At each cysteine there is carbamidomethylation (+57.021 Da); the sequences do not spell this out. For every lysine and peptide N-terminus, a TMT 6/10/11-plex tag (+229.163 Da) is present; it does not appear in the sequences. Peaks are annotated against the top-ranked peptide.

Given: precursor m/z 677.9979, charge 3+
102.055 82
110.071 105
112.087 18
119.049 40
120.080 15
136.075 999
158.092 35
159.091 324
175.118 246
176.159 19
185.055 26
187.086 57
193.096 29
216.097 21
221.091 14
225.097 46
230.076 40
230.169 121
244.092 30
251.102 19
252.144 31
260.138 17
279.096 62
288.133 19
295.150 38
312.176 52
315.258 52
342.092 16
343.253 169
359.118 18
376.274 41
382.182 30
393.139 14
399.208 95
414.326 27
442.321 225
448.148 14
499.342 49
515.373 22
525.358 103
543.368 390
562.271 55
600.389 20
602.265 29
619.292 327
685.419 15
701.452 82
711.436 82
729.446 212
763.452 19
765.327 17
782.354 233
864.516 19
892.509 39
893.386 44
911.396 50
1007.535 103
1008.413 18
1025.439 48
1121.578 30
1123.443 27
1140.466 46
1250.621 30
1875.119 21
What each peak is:
m/z 102.055: E immonium
m/z 110.071: H immonium
m/z 112.087: R-NH3 immonium
m/z 136.075: Y immonium
m/z 158.092: y1-NH3
m/z 159.091: W immonium
m/z 175.118: y1
m/z 193.096: internal YG-CO
m/z 216.097: internal NE-CO
m/z 221.091: internal YG
m/z 225.097: internal SH
m/z 230.076: internal DN
m/z 230.169: whole tag
m/z 244.092: internal NE
m/z 251.102: internal YS
m/z 260.138: internal TW-CO
m/z 279.096: internal YD
m/z 288.133: internal TW
m/z 295.150: y2-NH3
m/z 312.176: y2
m/z 315.258: a1
m/z 343.253: b1
m/z 359.118: internal DNE
m/z 382.182: y3-NH3
m/z 393.139: internal YDN
m/z 399.208: y3
m/z 414.326: a2
m/z 442.321: b2
m/z 515.373: a3
m/z 525.358: b3-H2O
m/z 543.368: b3
m/z 562.271: y4
m/z 602.265: y5-NH3
m/z 619.292: y5
m/z 701.452: a4
m/z 711.436: b4-H2O
m/z 729.446: b4
m/z 765.327: y6-NH3
m/z 782.354: y6
m/z 864.516: a5
m/z 892.509: b5
m/z 893.386: y7-H2O
m/z 911.396: y7
m/z 1007.535: b6
m/z 1008.413: y8-NH3
m/z 1025.439: y8
m/z 1121.578: b7
m/z 1123.443: y9-NH3
m/z 1140.466: y9
m/z 1250.621: b8
Candidate: LVTWYDNEYGYSHR (confidence 99%)
Modified residues: only the fixed ones
Elemental formula: C91[13C]4H131N22[15N]O27
Monoisotopic mass: 2030.9689 Da
Precursor mass error: +1.4 ppm
Cleavages seen: 13 of 13
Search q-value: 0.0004
Source protein: Glyceraldehyde-3-phosphate dehydrogenase (NEMVEDRAFT_v1g243086, A7S5Y2)
Residues: 309-322
Observed mass: 2030.972 Da

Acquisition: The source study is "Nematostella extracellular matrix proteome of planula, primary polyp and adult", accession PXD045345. Origin (species): Nematostella vectensis. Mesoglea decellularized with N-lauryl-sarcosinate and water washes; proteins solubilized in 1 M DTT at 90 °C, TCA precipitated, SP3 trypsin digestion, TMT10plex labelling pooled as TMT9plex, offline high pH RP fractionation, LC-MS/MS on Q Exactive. Experimental condition: material: decellularized mesoglea (extracellular matrix). Enzyme used for proteolysis: trypsin. The spectra were recorded on Q Exactive.